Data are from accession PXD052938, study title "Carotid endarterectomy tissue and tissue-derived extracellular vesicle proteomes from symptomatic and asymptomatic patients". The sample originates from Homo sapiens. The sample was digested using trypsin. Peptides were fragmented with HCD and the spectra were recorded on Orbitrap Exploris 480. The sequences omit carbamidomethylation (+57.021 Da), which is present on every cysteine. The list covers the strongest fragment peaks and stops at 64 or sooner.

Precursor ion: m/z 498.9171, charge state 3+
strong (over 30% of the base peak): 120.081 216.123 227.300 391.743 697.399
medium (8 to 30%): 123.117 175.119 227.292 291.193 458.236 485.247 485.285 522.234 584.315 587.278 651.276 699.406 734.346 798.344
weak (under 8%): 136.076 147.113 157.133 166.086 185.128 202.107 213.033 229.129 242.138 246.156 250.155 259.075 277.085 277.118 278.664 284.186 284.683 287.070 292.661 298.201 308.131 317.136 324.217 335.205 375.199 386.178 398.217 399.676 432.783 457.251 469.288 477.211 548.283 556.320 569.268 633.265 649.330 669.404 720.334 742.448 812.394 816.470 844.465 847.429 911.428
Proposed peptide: DNRVVLFEM(+15.99)EAR
How sure: 99%
Mods: oxidation on M9 | Molecular formula: C63H103N19O21S | Monoisotopic mass: 1493.7297 Da | Mass error: -0.1 ppm | Intensity explained: 40% | Cleavages seen: 9 of 11 | From protein: Copine-3 (CPNE3, O75131) | Taxon: Homo sapiens
Ions assigned:
ion	m/z
y1	175.12
y2	246.16
y3	375.20
y4	522.23
y5	651.28
y6	798.34
y6(2+)	399.68
y7	911.43
b3	386.18
b4	485.25
b5	584.32
b5(2+)	292.66
b6	697.40
b7	844.47
y2-NH3	229.13
y4-CH4SO	458.24
y5-CH4SO	587.28
y5-H2O	633.27
y5-H2O(2+)	317.14
y6-CH4SO	734.35
y7-CH4SO	847.43
a4	457.25
a5	556.32
a6	669.40
a7	816.47
internal NRVV	469.29
imm(F)	120.08